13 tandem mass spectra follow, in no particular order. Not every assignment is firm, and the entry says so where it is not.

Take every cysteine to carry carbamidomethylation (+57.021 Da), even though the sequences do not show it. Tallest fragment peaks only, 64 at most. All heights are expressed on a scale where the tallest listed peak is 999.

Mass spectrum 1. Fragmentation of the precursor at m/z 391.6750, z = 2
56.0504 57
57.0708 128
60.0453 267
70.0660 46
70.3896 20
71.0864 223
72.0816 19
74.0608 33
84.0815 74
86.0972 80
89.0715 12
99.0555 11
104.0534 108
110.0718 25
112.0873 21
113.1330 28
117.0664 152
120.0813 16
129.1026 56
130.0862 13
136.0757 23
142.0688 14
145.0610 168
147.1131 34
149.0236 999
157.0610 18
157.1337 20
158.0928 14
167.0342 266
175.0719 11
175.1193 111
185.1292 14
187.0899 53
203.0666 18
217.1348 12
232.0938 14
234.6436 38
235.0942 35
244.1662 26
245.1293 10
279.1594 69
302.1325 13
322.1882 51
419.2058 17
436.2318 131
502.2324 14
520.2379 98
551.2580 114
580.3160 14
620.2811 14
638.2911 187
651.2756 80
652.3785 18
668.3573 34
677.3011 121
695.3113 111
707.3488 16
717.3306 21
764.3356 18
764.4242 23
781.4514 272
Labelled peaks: 175.1193 -> y1 +R, 322.1882 -> y2 +F, 436.2318 -> y3 +N, 551.2580 -> y4 +D, 638.2911 -> y5 +S, 695.3113 -> y6 +G, 145.0610 -> b2 +SG, 232.0938 -> b3 +S, 158.0928 -> y1-NH3, 419.2058 -> y3-NH3, 620.2811 -> y5-H2O, 677.3011 -> y6-H2O, 60.0453 -> a1, 117.0664 -> a2, 112.0873 -> imm(R-NH3), 120.0813 -> imm(F)
Best candidate: SGSDNFR 95%
Residues the ladder does not order: none

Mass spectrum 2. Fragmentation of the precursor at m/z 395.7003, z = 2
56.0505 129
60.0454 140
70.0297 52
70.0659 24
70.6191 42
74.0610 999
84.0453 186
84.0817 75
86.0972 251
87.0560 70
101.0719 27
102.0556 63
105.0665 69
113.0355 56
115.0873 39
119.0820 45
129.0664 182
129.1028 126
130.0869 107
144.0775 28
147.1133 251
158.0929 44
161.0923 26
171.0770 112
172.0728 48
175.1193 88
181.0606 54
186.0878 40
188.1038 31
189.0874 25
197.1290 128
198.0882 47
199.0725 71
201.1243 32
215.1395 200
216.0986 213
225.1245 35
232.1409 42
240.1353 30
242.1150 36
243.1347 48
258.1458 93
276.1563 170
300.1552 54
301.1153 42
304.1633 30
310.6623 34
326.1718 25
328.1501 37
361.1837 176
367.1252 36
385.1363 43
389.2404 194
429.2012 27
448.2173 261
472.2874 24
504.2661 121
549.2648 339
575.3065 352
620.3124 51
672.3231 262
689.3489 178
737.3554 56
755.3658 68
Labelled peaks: 147.1133 -> y1 +K, 276.1563 -> y2 +E, 389.2404 -> y3 +L, 504.2661 -> y4 +D, 575.3065 -> y5 +A, 689.3489 -> y6 +N, 216.0986 -> b2 +TN, 129.1028 -> y1-H2O, 130.0869 -> y1-NH3, 258.1458 -> y2-H2O, 672.3231 -> y6-NH3, 198.0882 -> b2-H2O, 199.0725 -> b2-NH3, 385.1363 -> b4-NH3, 74.0610 -> a1, 188.1038 -> a2, 158.0929 -> internal-NA-CO, 186.0878 -> internal-NA, 215.1395 -> internal-LE-CO, 225.1245 -> internal-LE-H2O, 243.1347 -> internal-LE, 300.1552 -> internal-ADL, 301.1153 -> internal-NAD, 429.2012 -> internal-ADLE, 84.0453 -> imm(E-H2O), 84.0817 -> imm(K-NH3), 86.0972 -> imm(L/I), 87.0560 -> imm(N), 102.0556 -> imm(E)
Best candidate: TNADLEK 98%
Taxon: Enterobacter cloacae
Residues the ladder does not order: none

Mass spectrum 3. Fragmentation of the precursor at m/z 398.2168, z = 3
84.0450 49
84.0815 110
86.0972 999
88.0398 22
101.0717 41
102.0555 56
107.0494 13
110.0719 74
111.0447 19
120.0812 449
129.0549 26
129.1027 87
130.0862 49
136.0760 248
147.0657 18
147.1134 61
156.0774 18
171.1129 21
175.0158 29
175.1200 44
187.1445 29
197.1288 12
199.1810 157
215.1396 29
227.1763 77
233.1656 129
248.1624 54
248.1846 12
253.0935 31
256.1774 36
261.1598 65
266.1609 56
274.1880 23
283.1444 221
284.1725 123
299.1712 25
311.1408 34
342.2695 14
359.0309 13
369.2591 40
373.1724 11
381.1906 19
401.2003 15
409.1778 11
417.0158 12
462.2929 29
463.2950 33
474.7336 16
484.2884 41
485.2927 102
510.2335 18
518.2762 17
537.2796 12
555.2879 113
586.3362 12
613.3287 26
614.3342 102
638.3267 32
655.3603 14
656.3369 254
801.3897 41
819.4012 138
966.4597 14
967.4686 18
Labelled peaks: no assignments
Best candidate: none found

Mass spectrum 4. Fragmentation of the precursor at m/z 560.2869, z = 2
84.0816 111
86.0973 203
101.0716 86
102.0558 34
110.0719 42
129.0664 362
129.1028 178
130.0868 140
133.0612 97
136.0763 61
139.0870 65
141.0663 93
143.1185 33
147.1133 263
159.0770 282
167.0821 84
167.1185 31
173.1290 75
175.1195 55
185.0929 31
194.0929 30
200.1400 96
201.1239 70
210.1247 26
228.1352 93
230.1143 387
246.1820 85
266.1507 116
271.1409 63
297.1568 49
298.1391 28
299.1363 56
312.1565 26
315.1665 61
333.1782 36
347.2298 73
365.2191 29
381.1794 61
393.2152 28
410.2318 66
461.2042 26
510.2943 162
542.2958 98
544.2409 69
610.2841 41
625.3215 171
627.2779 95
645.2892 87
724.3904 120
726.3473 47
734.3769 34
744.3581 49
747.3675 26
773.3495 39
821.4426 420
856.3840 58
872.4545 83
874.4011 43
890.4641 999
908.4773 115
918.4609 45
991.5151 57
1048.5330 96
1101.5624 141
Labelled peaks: no assignments
Best candidate: no confident match

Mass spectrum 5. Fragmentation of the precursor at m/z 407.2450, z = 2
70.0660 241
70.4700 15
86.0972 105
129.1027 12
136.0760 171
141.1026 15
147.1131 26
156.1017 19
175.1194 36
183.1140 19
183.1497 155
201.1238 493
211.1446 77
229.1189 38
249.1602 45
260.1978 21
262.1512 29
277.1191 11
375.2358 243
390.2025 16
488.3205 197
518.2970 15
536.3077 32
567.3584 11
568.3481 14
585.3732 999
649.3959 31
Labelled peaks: 175.1194 -> y1 +R, 262.1512 -> y2 +S, 375.2358 -> y3 +L, 488.3205 -> y4 +L, 585.3732 -> y5 +P, 229.1189 -> b2 +DI, 567.3584 -> y5-H2O, 568.3481 -> y5-NH3, 201.1238 -> a2, 183.1497 -> internal-IP-CO, 211.1446 -> internal-IP, 70.0660 -> imm(P), 86.0972 -> imm(L/I)
Best candidate: DIPLLSR 40% / DLPLLSR 40%
The I/L forms fit the peaks equally well.

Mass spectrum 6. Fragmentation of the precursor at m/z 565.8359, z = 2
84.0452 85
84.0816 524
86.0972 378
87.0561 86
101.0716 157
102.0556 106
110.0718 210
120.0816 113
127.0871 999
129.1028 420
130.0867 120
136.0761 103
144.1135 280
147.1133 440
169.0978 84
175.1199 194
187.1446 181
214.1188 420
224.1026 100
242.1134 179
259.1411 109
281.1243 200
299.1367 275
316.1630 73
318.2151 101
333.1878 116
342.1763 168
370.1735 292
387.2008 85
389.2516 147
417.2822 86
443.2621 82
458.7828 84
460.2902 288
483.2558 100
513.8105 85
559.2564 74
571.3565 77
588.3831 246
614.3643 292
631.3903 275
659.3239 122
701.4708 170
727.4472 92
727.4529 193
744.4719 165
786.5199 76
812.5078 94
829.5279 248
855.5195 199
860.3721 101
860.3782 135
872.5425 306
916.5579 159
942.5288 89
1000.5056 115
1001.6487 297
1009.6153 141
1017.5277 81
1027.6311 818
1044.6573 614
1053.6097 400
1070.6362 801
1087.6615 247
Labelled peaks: no assignments
Best candidate: unknown

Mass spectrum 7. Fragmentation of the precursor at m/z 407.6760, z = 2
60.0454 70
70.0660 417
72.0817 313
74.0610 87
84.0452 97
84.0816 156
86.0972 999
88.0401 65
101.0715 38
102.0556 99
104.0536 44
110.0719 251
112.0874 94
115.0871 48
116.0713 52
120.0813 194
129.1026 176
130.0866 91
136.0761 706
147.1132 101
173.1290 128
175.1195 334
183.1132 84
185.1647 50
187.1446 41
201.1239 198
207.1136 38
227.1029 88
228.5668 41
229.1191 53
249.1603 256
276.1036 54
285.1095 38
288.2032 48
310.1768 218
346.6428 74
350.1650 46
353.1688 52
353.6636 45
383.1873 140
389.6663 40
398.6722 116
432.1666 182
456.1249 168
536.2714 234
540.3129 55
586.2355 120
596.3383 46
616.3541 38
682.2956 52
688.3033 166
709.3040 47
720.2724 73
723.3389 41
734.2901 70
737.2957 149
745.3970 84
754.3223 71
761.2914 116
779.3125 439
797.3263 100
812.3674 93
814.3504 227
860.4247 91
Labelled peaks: no assignments
Best candidate: none found

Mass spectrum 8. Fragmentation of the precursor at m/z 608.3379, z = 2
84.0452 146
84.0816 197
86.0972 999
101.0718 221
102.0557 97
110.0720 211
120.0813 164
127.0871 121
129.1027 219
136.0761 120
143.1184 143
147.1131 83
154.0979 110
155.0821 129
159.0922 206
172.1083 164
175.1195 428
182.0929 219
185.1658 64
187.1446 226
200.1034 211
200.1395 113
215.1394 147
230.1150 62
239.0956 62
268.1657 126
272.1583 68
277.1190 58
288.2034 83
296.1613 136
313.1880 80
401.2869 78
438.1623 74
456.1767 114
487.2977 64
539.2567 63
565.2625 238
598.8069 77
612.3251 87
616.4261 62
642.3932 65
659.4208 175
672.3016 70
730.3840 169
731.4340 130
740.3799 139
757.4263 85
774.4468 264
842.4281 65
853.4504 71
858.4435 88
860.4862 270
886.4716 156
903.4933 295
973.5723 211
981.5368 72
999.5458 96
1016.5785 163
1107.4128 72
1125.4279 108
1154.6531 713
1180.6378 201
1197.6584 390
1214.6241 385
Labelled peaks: no assignments
Best candidate: not identified

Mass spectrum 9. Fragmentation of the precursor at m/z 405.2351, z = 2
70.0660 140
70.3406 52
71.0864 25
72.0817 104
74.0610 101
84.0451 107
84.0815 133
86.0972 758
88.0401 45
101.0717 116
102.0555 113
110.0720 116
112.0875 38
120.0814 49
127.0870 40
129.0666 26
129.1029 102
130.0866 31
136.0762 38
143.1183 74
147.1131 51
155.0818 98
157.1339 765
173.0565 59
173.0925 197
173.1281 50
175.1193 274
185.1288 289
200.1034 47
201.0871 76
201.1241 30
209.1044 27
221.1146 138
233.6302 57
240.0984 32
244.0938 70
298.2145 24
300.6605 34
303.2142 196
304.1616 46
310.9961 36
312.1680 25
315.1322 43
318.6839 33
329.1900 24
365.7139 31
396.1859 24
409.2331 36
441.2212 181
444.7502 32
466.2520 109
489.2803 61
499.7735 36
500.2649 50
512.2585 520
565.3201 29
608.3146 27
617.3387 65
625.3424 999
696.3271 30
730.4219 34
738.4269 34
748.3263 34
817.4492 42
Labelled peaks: 175.1193 -> y1 +R, 304.1616 -> y2 +E, 441.2212 -> y3 +H, 512.2585 -> y4 +A, 625.3424 -> y5 +L, 738.4269 -> y6 +I, 185.1288 -> b2 +AI, 298.2145 -> b3 +L, 608.3146 -> y5-NH3, 617.3387 -> b6-H2O, 157.1339 -> a2, 209.1044 -> internal-AH, 84.0451 -> imm(E-H2O), 86.0972 -> imm(L/I), 102.0555 -> imm(E), 110.0720 -> imm(H), 112.0875 -> imm(R-NH3)
Best candidate: AILAHER 95%
Residues the ladder does not order: none

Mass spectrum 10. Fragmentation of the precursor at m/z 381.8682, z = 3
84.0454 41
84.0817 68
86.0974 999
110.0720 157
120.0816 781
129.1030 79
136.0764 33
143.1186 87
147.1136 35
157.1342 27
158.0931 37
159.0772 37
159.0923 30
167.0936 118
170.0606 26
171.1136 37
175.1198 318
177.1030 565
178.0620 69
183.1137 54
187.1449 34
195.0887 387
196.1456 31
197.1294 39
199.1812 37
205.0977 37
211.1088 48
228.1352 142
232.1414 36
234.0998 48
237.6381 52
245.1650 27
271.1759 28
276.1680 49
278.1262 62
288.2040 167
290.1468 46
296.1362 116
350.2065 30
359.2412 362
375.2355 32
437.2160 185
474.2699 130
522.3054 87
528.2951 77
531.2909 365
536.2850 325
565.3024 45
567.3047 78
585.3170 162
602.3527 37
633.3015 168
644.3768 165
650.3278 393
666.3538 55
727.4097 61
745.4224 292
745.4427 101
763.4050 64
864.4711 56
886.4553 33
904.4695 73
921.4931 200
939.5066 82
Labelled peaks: 175.1198 -> y1 +R, 288.2040 -> y2 +L, 474.2699 -> y4 +AD, 237.6381 -> y4++, 158.0931 -> y1-NH3, 271.1759 -> y2-NH3, 939.5066 -> y8-H2O, 84.0454 -> imm(Q-NH3), 86.0974 -> imm(L/I), 159.0923 -> imm(W)
Best candidate: WQQLNADLR 25%

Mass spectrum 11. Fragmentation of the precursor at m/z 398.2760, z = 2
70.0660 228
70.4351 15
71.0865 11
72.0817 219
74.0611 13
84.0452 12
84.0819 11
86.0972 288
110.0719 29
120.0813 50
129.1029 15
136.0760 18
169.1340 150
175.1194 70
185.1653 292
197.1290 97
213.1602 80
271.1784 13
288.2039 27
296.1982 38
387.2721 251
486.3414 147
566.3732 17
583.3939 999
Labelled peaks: 175.1194 -> y1 +R, 288.2039 -> y2 +I, 387.2721 -> y3 +V, 486.3414 -> y4 +V, 583.3939 -> y5 +P, 213.1602 -> b2 +VL, 271.1784 -> y2-NH3, 566.3732 -> y5-NH3, 185.1653 -> a2, 169.1340 -> internal-PV-CO, 197.1290 -> internal-PV, 296.1982 -> internal-PVV, 70.0660 -> imm(P), 72.0817 -> imm(V), 86.0972 -> imm(L/I)
Best candidate: VLPVVIR 85%
Residues the ladder does not order: V1-L2

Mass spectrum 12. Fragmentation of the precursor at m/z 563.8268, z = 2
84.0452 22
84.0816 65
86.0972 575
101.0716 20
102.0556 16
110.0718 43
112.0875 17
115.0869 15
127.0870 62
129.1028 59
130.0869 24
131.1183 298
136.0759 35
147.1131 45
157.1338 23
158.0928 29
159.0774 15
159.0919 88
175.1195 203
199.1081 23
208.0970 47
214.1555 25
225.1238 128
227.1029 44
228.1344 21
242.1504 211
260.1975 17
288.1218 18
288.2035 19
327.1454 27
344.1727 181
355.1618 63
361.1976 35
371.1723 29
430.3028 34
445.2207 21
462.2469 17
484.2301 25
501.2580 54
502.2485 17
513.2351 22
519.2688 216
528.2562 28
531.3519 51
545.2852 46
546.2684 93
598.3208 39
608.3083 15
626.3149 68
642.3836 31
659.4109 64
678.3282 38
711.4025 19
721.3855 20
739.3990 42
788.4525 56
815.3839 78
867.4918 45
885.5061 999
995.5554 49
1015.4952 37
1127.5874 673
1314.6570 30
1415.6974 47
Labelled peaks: 147.1131 -> y1 +K, 260.1975 -> y2 +L, 430.3028 -> y4 +GL, 531.3519 -> y5 +T, 659.4109 -> y6 +Q, 788.4525 -> y7 +E, 885.5061 -> y8 +P, 242.1504 -> b2 +LQ, 129.1028 -> y1-H2O, 130.0869 -> y1-NH3, 642.3836 -> y6-NH3, 867.4918 -> y8-H2O, 995.5554 -> y9-H2O, 225.1238 -> b2-NH3, 214.1555 -> a2, 159.0774 -> internal-TG, 199.1081 -> internal-PE-CO, 227.1029 -> internal-PE, 355.1618 -> internal-QPE, 513.2351 -> internal-PEQTG, 626.3149 -> internal-PEQTGL, 84.0452 -> imm(E-H2O), 84.0816 -> imm(K-NH3), 86.0972 -> imm(L/I), 101.0716 -> imm(Q), 102.0556 -> imm(E)
Best candidate: LQPEQTGLLK 99%
Residues the ladder does not order: L1-Q2, G7-L8

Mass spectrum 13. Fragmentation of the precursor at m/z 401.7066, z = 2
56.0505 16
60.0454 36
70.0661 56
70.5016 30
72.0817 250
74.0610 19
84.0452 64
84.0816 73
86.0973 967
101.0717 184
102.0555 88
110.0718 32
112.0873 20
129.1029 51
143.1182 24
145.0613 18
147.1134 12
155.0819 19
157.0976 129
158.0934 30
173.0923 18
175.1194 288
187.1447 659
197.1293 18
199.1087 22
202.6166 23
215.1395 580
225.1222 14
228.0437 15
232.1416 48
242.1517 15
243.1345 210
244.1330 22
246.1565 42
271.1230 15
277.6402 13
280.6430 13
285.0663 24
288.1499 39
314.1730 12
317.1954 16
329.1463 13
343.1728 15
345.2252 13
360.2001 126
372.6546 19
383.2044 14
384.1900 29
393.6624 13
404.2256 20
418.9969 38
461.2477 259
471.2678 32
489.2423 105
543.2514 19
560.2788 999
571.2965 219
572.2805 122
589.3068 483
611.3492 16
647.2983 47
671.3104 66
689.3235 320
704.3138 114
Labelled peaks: 175.1194 -> y1 +R, 232.1416 -> y2 +G, 360.2001 -> y3 +Q, 489.2423 -> y4 +E, 560.2788 -> y5 +A, 280.6430 -> y5++, 689.3235 -> y6 +E, 243.1345 -> b2 +LE, 314.1730 -> b3 +A, 158.0934 -> y1-NH3, 343.1728 -> y3-NH3, 543.2514 -> y5-NH3, 671.3104 -> y6-H2O, 225.1222 -> b2-H2O, 215.1395 -> a2, 329.1463 -> internal-AEQ, 84.0452 -> imm(E-H2O), 86.0973 -> imm(L/I), 101.0717 -> imm(Q), 102.0555 -> imm(E), 112.0873 -> imm(R-NH3)
Best candidate: LEAEQGR 95%
Taxon: Enterobacter cloacae
Residues the ladder does not order: none

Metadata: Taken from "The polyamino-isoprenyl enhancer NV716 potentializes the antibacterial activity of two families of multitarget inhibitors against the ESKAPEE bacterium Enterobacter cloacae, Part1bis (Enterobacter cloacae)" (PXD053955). Sample origin: Enterobacter cloacae. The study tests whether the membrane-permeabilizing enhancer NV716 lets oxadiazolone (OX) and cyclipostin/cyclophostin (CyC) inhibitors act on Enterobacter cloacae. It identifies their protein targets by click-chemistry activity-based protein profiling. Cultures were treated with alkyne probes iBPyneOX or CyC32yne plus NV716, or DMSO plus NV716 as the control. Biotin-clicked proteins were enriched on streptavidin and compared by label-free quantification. Proteolysis: trypsin. Instrument = Q Exactive Plus. Note that fragments of known charge are reported as if singly charged.